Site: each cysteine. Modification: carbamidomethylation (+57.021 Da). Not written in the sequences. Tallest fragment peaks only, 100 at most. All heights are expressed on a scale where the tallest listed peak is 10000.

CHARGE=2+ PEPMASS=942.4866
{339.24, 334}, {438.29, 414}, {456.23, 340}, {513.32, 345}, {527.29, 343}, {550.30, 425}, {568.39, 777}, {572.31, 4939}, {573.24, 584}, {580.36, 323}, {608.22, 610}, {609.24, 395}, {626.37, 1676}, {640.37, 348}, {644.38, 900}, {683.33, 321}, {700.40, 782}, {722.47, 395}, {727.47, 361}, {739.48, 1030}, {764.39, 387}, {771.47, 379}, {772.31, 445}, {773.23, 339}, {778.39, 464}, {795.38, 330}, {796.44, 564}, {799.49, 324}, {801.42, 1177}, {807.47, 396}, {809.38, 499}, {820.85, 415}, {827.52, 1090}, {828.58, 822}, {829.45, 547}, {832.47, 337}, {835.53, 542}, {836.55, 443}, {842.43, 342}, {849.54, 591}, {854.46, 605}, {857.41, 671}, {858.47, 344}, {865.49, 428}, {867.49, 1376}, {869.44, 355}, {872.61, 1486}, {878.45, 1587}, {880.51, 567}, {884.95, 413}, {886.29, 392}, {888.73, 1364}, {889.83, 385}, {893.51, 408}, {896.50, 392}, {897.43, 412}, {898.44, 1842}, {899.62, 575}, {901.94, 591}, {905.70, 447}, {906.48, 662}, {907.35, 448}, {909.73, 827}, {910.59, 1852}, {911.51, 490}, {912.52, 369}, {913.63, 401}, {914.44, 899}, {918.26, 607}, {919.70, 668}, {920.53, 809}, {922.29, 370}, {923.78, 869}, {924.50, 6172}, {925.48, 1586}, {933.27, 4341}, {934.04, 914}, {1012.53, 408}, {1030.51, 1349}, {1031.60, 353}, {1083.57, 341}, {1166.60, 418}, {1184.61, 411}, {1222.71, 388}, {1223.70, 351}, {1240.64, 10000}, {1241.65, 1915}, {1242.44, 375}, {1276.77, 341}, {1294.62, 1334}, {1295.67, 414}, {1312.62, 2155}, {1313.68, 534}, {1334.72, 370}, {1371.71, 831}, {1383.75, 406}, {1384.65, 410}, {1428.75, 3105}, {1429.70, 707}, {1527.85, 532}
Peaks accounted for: y6 572.31; y7 +Q 700.40; y8 +T 801.42; y9 +A 872.61; y11 +SA 1030.51; y13 +PL 1240.64; y14 +M 1371.71; y15 +G 1428.75; y16 +V 1527.85; y16(2+) 764.39; b5 456.23; b6 +G 513.32; b7 +M 644.38; b12 1083.57; b13 +T 1184.61; b14 +Q 1312.62; y7-NH3 683.33; y13-H2O 1222.71; b4-H2O 339.24; b5-H2O 438.29; b7-H2O 626.37; b13-H2O 1166.60; b14-H2O 1294.62; prec-H2O(2+) 933.27; y6+i 573.24; y11+i 1031.60; y13+i 1241.65; b14+i 1313.68; y15+i 1429.70
Sequence: PATSVGMPLSAATQPGSVGR
Match confidence: 99%
Next best: nothing close
Mods: none
Formula: C79H134N24O27S
Monoisotopic mass: 1882.9571 Da
Error: +0.8 ppm
Intensity explained: 47%
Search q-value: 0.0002
Neutral mass: 1882.959 Da
Termini: one end was not made by the enzyme

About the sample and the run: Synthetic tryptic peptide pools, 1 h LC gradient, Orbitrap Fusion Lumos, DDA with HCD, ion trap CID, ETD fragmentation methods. Conditions of this sample: run type: standard; material: synthetic tryptic peptide pool. Ion dissociation was performed by CID. Low-resolution MS/MS; allow 0.5 m/z on fragment masses. These are synthetic peptides, not a digest.